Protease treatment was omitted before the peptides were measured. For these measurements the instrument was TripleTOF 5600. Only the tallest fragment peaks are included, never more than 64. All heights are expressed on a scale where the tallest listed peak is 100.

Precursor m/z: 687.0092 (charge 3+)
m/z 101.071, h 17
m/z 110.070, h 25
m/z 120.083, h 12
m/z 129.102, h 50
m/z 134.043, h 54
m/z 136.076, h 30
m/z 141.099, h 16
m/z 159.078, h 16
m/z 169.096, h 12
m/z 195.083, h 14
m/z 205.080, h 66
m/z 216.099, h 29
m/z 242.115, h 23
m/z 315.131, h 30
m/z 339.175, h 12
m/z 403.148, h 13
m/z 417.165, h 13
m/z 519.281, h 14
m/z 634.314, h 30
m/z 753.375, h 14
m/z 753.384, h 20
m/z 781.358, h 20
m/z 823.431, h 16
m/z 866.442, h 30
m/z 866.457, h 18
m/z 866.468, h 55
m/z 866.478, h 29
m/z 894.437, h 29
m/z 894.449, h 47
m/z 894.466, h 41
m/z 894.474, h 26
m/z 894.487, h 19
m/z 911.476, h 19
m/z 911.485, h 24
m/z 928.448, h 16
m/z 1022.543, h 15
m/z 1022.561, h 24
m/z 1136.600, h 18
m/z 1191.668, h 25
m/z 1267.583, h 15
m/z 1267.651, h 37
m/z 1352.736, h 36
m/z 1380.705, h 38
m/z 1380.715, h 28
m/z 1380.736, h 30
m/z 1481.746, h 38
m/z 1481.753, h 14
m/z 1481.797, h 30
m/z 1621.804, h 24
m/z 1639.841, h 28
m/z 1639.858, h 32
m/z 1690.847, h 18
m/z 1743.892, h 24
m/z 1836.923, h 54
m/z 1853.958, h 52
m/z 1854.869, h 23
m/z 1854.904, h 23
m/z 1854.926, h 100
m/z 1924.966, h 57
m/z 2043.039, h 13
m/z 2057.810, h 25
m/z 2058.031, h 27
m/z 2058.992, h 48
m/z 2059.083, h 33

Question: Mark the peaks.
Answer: 134.04 is y(1) +D | 205.08 is y(2) +A | 169.10 is b(2) +AP | 519.28 is b(5) +GHR | 634.31 is b(6) +D | 781.36 is b(7) +F | 894.47 is b(8) +I | 1022.56 is b(9) +K | 1136.60 is b(10) +N | 1267.65 is b(11) +M | 1380.72 is b(12) +I | 1481.75 is b(13) +T | 1639.84 is b(15) +GT | 1854.93 is b(17) +SQ | 315.13 is y(3)-H2O | 403.15 is y(4)-NH3 | 1621.80 is b(15)-H2O | 1836.92 is b(17)-H2O | 141.10 is a(2) | 753.38 is a(7) | 866.47 is a(8) | 1352.74 is a(12) | 2058.99 is prec | 101.07 is immonium Q | 110.07 is immonium H | 120.08 is immonium F

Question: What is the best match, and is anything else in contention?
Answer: APGHRDFIKNMITGTSQAD - very strong

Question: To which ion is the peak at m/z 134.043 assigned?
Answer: What appears at m/z 134.043 is y(1), namely the last residue (D), charge 1+.

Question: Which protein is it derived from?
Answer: Elongation factor 1-alpha 1 (EEF1A1, P68104), residues 92 to 110; it is shared, with other genes numbering 2.

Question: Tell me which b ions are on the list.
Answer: b2, b5, b6, b7, b8, b9, b10, b11, b12, b13, b15 and b17.

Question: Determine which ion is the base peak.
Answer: The m/z 1854.926 peak is b(17), meaning the first 17 residues (APGHRDFIKNMITGTSQ), charge 1+.